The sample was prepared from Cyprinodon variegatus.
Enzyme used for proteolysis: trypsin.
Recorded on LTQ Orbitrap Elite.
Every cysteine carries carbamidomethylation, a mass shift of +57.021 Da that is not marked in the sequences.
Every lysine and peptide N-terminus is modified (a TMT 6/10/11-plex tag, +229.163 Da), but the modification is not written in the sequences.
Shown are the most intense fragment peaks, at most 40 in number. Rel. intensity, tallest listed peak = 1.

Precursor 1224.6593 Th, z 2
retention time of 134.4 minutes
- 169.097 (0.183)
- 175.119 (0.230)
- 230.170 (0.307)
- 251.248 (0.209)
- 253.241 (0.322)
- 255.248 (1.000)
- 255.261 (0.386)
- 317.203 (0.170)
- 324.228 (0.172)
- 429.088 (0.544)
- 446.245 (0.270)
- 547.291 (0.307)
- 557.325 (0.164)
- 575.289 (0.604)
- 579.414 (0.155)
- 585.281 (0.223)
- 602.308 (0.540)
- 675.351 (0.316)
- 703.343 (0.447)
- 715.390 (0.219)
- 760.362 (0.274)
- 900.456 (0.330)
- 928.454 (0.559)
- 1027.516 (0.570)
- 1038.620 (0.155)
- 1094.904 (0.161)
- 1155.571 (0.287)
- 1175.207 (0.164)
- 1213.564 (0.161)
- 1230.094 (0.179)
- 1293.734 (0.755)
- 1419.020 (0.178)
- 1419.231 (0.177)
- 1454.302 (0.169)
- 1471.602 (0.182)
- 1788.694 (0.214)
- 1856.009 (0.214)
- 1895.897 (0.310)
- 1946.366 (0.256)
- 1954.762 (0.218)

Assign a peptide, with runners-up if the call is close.
SEEQGPAVQPASPLLLPAVCR (99%)

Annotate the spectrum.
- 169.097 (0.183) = internal PA
- 175.119 (0.230) = y1
- 230.170 (0.307) = intact tag
- 251.248 (0.209) = ?
- 253.241 (0.322) = ?
- 255.248 (1.000) = ?
- 255.261 (0.386) = ?
- 317.203 (0.170) = b1
- 324.228 (0.172) = internal PLL
- 429.088 (0.544) = ?
- 446.245 (0.270) = b2
- 547.291 (0.307) = a3
- 557.325 (0.164) = ?
- 575.289 (0.604) = b3
- 579.414 (0.155) = ?
- 585.281 (0.223) = y5-NH3
- 602.308 (0.540) = y5
- 675.351 (0.316) = a4
- 703.343 (0.447) = b4
- 715.390 (0.219) = y6
- 760.362 (0.274) = b5
- 900.456 (0.330) = a7
- 928.454 (0.559) = b7
- 1027.516 (0.570) = b8
- 1038.620 (0.155) = y9
- 1094.904 (0.161) = ?
- 1155.571 (0.287) = b9
- 1175.207 (0.164) = ?
- 1213.564 (0.161) = ?
- 1230.094 (0.179) = ?
- 1293.734 (0.755) = y12
- 1419.020 (0.178) = ?
- 1419.231 (0.177) = ?
- 1454.302 (0.169) = ?
- 1471.602 (0.182) = ?
- 1788.694 (0.214) = ?
- 1856.009 (0.214) = y18-H2O
- 1895.897 (0.310) = ?
- 1946.366 (0.256) = ?
- 1954.762 (0.218) = ?

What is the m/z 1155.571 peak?
The ion at m/z 1155.571 is b9, corresponding to the first 9 residues (SEEQGPAVQ), charge 1+.

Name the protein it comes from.
Fatty acid synthase (A0A3Q2DYF7), residues 1719 to 1739; it is shared, with other genes numbering 1.

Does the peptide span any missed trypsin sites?
Missed cleavages: none.

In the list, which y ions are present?
y1, y5, y6, y9 and y12.